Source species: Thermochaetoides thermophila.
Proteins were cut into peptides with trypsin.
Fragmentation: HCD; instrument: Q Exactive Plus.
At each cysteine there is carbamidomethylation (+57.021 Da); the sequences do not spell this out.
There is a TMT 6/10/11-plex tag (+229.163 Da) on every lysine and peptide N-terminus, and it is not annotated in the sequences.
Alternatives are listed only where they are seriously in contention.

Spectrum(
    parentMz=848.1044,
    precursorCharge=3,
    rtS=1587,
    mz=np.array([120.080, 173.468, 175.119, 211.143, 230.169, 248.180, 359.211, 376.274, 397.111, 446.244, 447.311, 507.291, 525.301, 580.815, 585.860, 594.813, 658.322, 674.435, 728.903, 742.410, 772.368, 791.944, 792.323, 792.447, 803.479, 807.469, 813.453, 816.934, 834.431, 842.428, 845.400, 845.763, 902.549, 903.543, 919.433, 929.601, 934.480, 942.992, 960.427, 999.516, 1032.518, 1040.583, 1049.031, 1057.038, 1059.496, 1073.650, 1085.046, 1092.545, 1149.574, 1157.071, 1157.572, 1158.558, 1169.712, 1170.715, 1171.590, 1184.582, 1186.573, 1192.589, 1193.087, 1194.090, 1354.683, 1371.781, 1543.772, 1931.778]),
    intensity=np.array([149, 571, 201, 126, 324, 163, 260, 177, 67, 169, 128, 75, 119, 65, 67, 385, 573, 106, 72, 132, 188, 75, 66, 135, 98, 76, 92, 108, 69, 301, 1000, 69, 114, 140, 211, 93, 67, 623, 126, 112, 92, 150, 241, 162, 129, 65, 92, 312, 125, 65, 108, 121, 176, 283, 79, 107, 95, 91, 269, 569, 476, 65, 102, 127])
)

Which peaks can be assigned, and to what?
{"y1": 175.12, "y7": 845.40, "y8": 960.43, "y9": 1059.50, "y10": 1158.56, "y12": 1354.68, "y16²⁺": 942.99, "y18²⁺": 1049.03, "y19²⁺": 1092.55, "b1": 359.21, "b2": 446.24, "b4": 658.32, "b5": 772.37, "b6": 919.43, "b7": 1032.52, "b8²⁺": 594.81, "b11²⁺": 742.41, "b12²⁺": 791.94, "b15²⁺": 999.52, "b17²⁺": 1085.05, "y16-NH3²⁺": 934.48, "b8-NH3": 1171.59, "prec-NH3³⁺": 842.43, "imm(F)": 120.08, "whole tag": 230.17, "b12²⁺ iso1": 792.45}

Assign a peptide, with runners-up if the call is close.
{"ESPDNFIRPVVVDWNNGQAR": "confident, 99%"}

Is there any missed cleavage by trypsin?
No missed sites.

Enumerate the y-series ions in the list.
y1, y7, y8, y9, y10, y12, y16, y18 and y19.

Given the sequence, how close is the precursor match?
Expected m/z 848.1049; deviation -0.5 ppm.